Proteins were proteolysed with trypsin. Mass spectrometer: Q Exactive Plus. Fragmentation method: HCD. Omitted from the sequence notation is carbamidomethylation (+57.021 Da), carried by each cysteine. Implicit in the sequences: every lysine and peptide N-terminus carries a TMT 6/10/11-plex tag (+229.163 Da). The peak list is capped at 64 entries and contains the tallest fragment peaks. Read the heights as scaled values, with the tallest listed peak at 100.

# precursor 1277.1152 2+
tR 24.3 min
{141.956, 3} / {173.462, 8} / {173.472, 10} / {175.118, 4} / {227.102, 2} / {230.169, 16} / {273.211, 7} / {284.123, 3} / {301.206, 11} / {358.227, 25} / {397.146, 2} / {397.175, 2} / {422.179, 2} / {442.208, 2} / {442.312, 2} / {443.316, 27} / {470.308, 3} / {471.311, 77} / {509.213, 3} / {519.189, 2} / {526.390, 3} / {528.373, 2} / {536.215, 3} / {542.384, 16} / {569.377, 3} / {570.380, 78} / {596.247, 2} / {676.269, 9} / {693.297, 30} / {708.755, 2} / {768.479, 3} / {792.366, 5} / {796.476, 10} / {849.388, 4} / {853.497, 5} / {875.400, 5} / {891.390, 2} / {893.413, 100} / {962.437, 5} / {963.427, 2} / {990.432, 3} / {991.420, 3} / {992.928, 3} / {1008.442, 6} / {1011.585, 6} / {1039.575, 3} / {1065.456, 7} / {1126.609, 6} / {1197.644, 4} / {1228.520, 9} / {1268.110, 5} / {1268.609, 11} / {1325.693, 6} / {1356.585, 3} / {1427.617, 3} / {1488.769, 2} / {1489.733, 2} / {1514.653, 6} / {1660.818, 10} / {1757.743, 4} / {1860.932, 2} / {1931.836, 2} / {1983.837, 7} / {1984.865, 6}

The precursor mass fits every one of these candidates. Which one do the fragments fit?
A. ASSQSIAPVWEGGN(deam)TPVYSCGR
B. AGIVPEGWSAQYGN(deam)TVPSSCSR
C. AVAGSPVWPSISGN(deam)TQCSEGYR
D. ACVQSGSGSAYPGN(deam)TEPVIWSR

The answer is AGIVPEGWSAQYGN(deam)TVPSSCSR, option B. Count the b and y ions that match: 2 for A, 28 for B, 3 for C and 2 for D.

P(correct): 99%
Assigned peaks: 175.118 (y1), 227.102 (PE internal), 230.169 (whole tag), 273.211 (a1), 284.123 (PEG internal), 301.206 (b1), 358.227 (b2), 422.179 (y3), 443.316 (a3), 471.311 (b3), 509.213 (y4), 519.189 (PSSCS internal), 542.384 (a4), 570.380 (b4), 596.247 (y5), 676.269 (y6-NH3), 693.297 (y6), 768.479 (a6), 792.366 (y7), 796.476 (b6), 853.497 (b7), 875.400 (y8-H2O), 893.413 (y8), 990.432 (y9-H2O), 991.420 (y9-NH3), 1008.442 (y9), 1011.585 (a8), 1039.575 (b8), 1065.456 (y10), 1126.609 (b9), 1197.644 (b10), 1228.520 (y11), 1268.110 (prec-H2O²⁺), 1268.609 (prec-NH3²⁺), 1325.693 (b11), 1356.585 (y12), 1427.617 (y13), 1488.769 (b12), 1514.653 (y14), 1660.818 (b14), 1757.743 (y16), 1860.932 (b16), 1983.837 (y18)